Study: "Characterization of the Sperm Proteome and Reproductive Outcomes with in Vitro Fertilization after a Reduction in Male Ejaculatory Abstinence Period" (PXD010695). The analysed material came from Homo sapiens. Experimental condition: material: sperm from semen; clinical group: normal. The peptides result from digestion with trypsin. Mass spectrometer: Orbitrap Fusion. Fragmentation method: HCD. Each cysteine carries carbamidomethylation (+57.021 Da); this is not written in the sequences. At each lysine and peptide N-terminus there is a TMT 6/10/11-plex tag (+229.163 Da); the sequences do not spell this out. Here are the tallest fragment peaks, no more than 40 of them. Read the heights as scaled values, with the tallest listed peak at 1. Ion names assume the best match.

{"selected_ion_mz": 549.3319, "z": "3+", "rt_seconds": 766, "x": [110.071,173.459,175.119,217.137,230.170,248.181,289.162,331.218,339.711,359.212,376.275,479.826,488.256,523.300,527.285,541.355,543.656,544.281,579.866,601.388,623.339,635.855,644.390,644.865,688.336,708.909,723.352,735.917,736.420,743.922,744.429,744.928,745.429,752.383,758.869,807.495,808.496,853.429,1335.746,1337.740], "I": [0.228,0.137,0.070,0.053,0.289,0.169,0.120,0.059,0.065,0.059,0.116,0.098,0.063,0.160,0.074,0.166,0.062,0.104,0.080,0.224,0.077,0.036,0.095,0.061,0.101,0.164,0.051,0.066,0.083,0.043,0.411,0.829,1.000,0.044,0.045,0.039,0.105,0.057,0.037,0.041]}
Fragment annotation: y(1) 376.275; y(3) 601.388; y(4)++ 479.826; y(6)++ 579.866; y(7)++ 644.390; b(1) 359.212; b(2) 488.256; b(4) 688.336; b(5)++ 523.300; b(7)++ 635.855; a(1) 331.218; prec-NH3+++ 543.656; cleaved tag 230.170
Peptide candidates:
1. EEAEKPQK 0.99
Molecular formula: C64[13C]12H127N14[15N]3O22 | Monoisotopic mass: 1644.9655 Da | Precursor error: +5.1 ppm | Bond coverage: 5 of 7 | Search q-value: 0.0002 | From protein: Protein SPATA31F1 (SPATA31F1, Q6ZU69) | Species: Homo sapiens | Measured neutral mass: 1644.974 Da